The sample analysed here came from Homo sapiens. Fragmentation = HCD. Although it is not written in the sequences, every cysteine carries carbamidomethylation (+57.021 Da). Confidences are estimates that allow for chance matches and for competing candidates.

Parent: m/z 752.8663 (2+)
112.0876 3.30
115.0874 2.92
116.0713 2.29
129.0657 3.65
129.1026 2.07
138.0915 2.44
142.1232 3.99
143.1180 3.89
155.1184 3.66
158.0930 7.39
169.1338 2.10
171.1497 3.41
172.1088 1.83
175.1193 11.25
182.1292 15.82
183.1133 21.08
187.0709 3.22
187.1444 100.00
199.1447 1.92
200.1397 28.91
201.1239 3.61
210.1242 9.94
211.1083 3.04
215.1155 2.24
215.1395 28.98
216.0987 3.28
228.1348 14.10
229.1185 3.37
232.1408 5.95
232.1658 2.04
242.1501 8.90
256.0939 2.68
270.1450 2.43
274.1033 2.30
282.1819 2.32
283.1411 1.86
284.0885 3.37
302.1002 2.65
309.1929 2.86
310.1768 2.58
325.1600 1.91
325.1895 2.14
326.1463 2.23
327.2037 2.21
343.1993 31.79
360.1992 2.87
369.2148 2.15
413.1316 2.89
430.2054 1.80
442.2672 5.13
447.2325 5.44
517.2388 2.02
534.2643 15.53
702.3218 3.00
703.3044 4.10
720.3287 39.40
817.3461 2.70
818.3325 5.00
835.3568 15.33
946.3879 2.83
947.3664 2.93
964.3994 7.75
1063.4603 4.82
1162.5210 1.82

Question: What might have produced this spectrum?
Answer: TIQVVEN[Deamidated]GESSQGR
Conf.: confident, 99%

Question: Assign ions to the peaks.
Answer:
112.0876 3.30 [Imm-R-NH3]
115.0874 2.92 [unknown]
116.0713 2.29 [unknown]
129.0657 3.65 [unknown]
129.1026 2.07 [unknown]
138.0915 2.44 [unknown]
142.1232 3.99 [unknown]
143.1180 3.89 [unknown]
155.1184 3.66 [unknown]
158.0930 7.39 [y1-NH3+]
169.1338 2.10 [unknown]
171.1497 3.41 [internal-VV-CO]
172.1088 1.83 [unknown]
175.1193 11.25 [y1+]
182.1292 15.82 [unknown]
183.1133 21.08 [unknown]
187.0709 3.22 [internal-GE]
187.1444 100.00 [a2+]
199.1447 1.92 [internal-VV]
200.1397 28.91 [internal-QV-CO]
201.1239 3.61 [internal-VE-CO]
210.1242 9.94 [unknown]
211.1083 3.04 [internal-VE-H2O]
215.1155 2.24 [y2-NH3+]
215.1395 28.98 [b2+]
216.0987 3.28 [internal-SQ]
228.1348 14.10 [internal-QV]
229.1185 3.37 [internal-VE]
232.1408 5.95 [y2+]
232.1658 2.04 [unknown]
242.1501 8.90 [internal-IQ]
256.0939 2.68 [internal-GES-H2O]
270.1450 2.43 [unknown]
274.1033 2.30 [internal-GES]
282.1819 2.32 [unknown]
283.1411 1.86 [unknown]
284.0885 3.37 [internal-EN[Deamidated]G-H2O]
302.1002 2.65 [internal-EN[Deamidated]G]
309.1929 2.86 [unknown]
310.1768 2.58 [unknown]
325.1600 1.91 [unknown]
325.1895 2.14 [b3-H2O+]
326.1463 2.23 [unknown]
327.2037 2.21 [internal-QVV]
343.1993 31.79 [b3+]
360.1992 2.87 [y3+]
369.2148 2.15 [unknown]
413.1316 2.89 [unknown]
430.2054 1.80 [y4-NH3+]
442.2672 5.13 [b4+]
447.2325 5.44 [y4+]
517.2388 2.02 [y5-NH3+]
534.2643 15.53 [y5+]
702.3218 3.00 [y7-H2O+]
703.3044 4.10 [y7-NH3+]
720.3287 39.40 [y7+]
817.3461 2.70 [y8-H2O+]
818.3325 5.00 [y8-NH3+]
835.3568 15.33 [y8+]
946.3879 2.83 [y9-H2O+]
947.3664 2.93 [y9-NH3+]
964.3994 7.75 [y9+]
1063.4603 4.82 [y10+]
1162.5210 1.82 [unknown]

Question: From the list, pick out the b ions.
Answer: b2, b3 and b4.

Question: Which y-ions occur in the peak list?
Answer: y1, y2, y3, y4, y5, y7, y8, y9 and y10.

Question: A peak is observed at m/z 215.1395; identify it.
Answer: The peak at m/z 215.1395 is the ion b2+, which here means the first 2 residues (TI), charge 1+.